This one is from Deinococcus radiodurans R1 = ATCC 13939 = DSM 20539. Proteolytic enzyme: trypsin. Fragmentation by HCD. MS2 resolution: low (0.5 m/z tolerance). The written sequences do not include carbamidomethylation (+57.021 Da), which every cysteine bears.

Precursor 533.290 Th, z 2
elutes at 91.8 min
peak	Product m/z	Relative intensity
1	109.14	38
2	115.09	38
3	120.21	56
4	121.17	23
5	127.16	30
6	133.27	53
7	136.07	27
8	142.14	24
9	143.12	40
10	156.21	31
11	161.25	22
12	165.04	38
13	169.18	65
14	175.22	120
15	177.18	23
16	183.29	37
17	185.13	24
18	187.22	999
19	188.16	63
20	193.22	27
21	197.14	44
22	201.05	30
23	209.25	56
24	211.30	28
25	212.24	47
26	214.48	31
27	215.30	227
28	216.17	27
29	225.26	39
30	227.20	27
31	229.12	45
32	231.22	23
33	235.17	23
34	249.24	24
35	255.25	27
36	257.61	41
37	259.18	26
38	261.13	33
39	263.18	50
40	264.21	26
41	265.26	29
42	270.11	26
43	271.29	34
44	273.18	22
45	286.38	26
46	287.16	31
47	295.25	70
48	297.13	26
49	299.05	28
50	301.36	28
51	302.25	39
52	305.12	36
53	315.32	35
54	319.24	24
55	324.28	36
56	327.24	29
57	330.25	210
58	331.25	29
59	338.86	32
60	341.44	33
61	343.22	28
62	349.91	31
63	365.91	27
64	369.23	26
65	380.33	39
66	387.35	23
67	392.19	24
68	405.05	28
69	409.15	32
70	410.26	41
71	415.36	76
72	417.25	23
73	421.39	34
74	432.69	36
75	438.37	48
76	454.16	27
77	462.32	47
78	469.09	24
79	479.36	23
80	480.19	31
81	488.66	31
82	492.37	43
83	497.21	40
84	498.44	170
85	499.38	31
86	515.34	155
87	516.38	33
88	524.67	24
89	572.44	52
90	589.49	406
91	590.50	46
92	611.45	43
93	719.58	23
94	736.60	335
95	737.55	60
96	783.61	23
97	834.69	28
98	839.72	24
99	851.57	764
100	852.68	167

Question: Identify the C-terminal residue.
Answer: R, arginine.

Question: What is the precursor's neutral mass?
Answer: 1064.565 Da, i.e. (m/z − 1.00728) × 2.

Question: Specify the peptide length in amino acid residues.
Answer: 9 residues.

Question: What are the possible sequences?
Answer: TIDFPGFLR (confidence 99%)

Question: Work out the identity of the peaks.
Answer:
ion	m/z
a2	187.22
y7	851.57
y5	589.49
y6	736.60
b2	215.30
b3	330.25
y7 13C	852.68
y1	175.22
y6 13C	737.55
imm. F	120.21
y5-17	572.44
y5 13C	590.50
y4	492.37
a3	302.25
y2-17	271.29

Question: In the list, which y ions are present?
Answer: y1, y4, y5, y6 and y7.

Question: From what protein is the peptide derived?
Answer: DNA topoisomerase 1 (topA, Q9RUL0), residues 491 to 499.

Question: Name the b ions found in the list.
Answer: b2 and b3.